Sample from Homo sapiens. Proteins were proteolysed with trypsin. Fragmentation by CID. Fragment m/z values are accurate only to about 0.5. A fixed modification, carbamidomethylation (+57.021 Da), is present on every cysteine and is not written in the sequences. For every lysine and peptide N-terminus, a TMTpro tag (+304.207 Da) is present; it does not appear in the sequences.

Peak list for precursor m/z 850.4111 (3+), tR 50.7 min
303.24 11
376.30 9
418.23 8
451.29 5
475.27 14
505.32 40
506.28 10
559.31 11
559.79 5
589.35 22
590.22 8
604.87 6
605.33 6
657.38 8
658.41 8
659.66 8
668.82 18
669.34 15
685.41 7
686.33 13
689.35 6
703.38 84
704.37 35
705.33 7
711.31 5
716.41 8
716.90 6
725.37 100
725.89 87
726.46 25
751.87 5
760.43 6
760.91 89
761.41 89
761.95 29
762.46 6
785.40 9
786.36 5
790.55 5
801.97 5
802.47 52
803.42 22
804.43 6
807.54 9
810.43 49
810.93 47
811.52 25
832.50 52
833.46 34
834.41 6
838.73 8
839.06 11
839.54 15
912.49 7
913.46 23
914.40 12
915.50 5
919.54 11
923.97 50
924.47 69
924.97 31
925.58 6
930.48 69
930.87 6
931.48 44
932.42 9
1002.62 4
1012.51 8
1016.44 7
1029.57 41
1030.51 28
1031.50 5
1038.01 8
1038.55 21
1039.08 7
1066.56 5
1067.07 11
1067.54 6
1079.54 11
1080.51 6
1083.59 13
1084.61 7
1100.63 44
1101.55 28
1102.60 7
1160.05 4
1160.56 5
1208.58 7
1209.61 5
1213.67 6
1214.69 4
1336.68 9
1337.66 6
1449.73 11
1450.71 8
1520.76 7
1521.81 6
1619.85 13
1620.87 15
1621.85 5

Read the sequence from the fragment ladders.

A neutral mass of 2548.211 Da follows from the precursor at m/z 850.4111 with charge 3+.

y series (read from the C-terminus; start 19.018, water plus a proton):
y 303.24: +284.22 = a mass that would fit F + H, or H + M(+15.99), or Q + R
y 418.23: +114.99 = D
y 475.27: +57.04 = G
y 589.35: +114.08 = N
y 703.38: +114.03 = N
y 802.47: +99.09 = V
y 930.48: +128.01 = Q
y 1029.57: +99.09 = V
y 1100.63: +71.06 = A
y 1213.67: +113.04 = L/I
Delta (MH+ - last y): 1335.55 = a stretch of undetermined residues

The b series is read from the N-terminus and starts from a proton (1.007):
b1 376.30: +375.29 = A with the terminal +304.21
b2 505.32: +129.02 = E
b 832.50: +327.18 = a stretch of undetermined residues
b 919.54: +87.04 = S
b 1079.54: +160.00 = C(+57.02)
b 1208.58: +129.04 = E
b 1336.68: +128.10 = Q
b 1449.73: +113.05 = L/I
b 1520.76: +71.03 = A
b 1619.85: +99.09 = V

Reading, N- to C-terminus: AE[327.18 Da]SCEQLAVQVNNGD[284.22 Da] (unresolved stretches are given as masses). Any L could be I.

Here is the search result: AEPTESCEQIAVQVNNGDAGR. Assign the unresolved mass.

327.18 Da is PTE, whose residues add up to 327.143.
284.22 Da is AGR, whose residues add up to 284.160.
Calculated mass 2548.215 Da; observed 2548.211 Da.

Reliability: almost certain, 99%
Interpreted peaks:
y3 303.24
b1 376.30
y4 418.23
y5 475.27
b2 505.32
b2+i 506.28
y6 589.35
y6+i 590.22
b9^2 668.82
y7-NH3 686.33
y7 703.38
y7+i 704.37
b10-H2O^2 716.41
b10^2 725.37
b11-H2O^2 751.87
b11^2 760.91
y8-NH3 785.40
y8-NH3+i 786.36
y8 802.47
y8+i 803.42
b12^2 810.43
b5 832.50
b5+i 833.46
y9-H2O 912.49
y9-NH3 913.46
y9-NH3+i 914.40
b6 919.54
y17^2 or b14^2 923.97
y9 930.48
y10-NH3 1012.51
y10 1029.57
y10+i 1030.51
b16^2 1038.01
b17^2 1066.56
b7 1079.54
b7+i 1080.51
y11-NH3 1083.59
y11-NH3+i 1084.61
y11 1100.63
y11+i 1101.55
b8 1208.58
b8+i 1209.61
y12 1213.67
y12+i 1214.69
b9 1336.68
b9+i 1337.66
b10 1449.73
b10+i 1450.71
b11 1520.76
b11+i 1521.81
b12 1619.85
b12+i 1620.87